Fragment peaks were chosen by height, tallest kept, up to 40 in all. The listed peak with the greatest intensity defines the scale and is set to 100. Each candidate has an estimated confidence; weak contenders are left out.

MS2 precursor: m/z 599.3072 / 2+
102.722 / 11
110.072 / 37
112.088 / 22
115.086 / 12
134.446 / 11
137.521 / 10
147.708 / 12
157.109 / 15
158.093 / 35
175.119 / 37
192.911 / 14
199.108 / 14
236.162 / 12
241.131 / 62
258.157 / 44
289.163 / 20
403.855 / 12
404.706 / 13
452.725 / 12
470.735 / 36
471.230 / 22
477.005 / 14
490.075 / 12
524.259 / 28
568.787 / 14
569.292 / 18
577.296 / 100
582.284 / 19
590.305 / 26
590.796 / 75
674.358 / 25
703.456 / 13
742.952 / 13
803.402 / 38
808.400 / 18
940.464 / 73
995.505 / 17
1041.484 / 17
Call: TRHENVATGGR, 99%
Modifications: none
Chemical formula: C47H80N20O17
Calculated monoisotopic mass: 1196.6010 Da
Error: -1.0 ppm
Matched intensity: 61%
Backbone bonds with an ion: 6 of 10
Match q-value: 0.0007
Measured neutral mass: 1196.600 Da
Stretches of unproven order: T1-R2, N5-A7
Fragment matches:
102.722 / 11 <?>
110.072 / 37 <Imm-H>
112.088 / 22 <Imm-R-NH3>
115.086 / 12 <?>
134.446 / 11 <?>
137.521 / 10 <?>
147.708 / 12 <?>
157.109 / 15 <y1-H2O>
158.093 / 35 <y1-NH3>
175.119 / 37 <y1>
192.911 / 14 <?>
199.108 / 14 <?>
236.162 / 12 <?>
241.131 / 62 <b2-NH3>
258.157 / 44 <b2>
289.163 / 20 <y3>
403.855 / 12 <?>
404.706 / 13 <b7++>
452.725 / 12 <?>
470.735 / 36 <y9++>
471.230 / 22 <?>
477.005 / 14 <?>
490.075 / 12 <?>
524.259 / 28 <b4>
568.787 / 14 <?>
569.292 / 18 <?>
577.296 / 100 <?>
582.284 / 19 <?>
590.305 / 26 <p-H2O++>
590.796 / 75 <p-NH3++>
674.358 / 25 <y7>
703.456 / 13 <?>
742.952 / 13 <?>
803.402 / 38 <y8>
808.400 / 18 <b7>
940.464 / 73 <y9>
995.505 / 17 <?>
1041.484 / 17 <?>

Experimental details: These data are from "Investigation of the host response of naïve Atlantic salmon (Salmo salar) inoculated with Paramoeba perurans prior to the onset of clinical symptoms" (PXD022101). In terms of species, the sample is from Salmo salar. Recorded for this sample: material: blood serum. Cleaved with trypsin. Data were collected with HCD fragmentation on Q Exactive.